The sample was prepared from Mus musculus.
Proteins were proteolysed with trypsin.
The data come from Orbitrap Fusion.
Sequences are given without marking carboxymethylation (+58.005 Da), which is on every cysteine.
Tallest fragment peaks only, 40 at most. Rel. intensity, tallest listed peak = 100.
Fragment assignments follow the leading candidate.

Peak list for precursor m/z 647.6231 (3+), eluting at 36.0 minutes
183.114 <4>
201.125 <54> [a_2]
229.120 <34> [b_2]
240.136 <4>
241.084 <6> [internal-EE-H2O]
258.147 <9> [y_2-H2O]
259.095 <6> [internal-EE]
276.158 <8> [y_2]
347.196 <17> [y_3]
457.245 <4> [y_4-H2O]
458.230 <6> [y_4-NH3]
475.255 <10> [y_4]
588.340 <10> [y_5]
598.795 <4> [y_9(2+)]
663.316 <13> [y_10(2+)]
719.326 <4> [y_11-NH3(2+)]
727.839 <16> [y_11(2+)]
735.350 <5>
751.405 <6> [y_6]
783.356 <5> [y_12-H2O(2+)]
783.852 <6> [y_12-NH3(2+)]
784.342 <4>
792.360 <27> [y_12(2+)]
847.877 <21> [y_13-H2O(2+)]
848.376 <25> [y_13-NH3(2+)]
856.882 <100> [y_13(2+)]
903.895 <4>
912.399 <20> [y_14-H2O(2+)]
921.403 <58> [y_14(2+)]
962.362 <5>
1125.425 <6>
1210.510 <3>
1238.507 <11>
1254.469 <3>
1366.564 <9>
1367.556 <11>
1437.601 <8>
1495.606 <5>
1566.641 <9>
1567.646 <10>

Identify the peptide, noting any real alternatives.
1. VEEEEERCQYLQAEK	99%

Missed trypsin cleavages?
1 missed, following R7.

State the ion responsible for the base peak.
The ion y_13(2+) accounts for m/z 856.882: the last 13 residues (EEEERCQYLQAEK), charge 2+.

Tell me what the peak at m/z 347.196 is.
The m/z 347.196 peak is y_3, meaning the last 3 residues (AEK), charge 1+.

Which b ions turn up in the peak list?
b2.